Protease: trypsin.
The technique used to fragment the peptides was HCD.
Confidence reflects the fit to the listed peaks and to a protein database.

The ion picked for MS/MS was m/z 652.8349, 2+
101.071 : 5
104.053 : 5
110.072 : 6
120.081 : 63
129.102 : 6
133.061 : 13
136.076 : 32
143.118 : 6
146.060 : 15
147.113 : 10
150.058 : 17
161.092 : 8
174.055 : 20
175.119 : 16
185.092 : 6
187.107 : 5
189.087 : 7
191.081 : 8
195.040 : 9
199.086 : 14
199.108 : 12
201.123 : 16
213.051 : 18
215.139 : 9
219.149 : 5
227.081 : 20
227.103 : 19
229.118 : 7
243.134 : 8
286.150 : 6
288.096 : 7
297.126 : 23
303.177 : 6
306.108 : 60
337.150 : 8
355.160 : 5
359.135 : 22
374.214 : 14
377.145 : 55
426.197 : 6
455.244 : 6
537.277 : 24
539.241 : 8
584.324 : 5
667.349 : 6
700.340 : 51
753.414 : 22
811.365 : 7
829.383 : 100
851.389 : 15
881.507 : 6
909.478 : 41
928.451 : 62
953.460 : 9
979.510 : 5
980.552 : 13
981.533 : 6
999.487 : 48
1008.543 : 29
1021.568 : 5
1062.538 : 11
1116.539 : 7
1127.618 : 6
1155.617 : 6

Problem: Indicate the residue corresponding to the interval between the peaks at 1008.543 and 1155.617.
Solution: The gap comes to 147.074. The residue that fits is phenylalanine (F), residue mass 147.068.

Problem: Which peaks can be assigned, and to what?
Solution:
150.058  y1
297.126  y2
1062.538  y9
243.134  b2
584.324  b5
909.478  b8
455.244  b8++
1008.543  b9
1155.617  b10
215.139  a2
980.552  a9
1127.618  a10
101.071  Q immonium
104.053  M immonium
120.081  F immonium

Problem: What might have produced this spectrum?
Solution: {"IEGQRPVEVFM": "very strong"}

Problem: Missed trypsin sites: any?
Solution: There are none.

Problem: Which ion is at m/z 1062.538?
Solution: Ion: y9. m/z: 1062.538. Corresponds to the last 9 residues (GQRPVEVFM), charge 1+.

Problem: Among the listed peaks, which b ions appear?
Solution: b2, b5, b8, b9 and b10.

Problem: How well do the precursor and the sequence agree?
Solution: The mass error is -3.2 ppm, as the calculated m/z is 652.8370.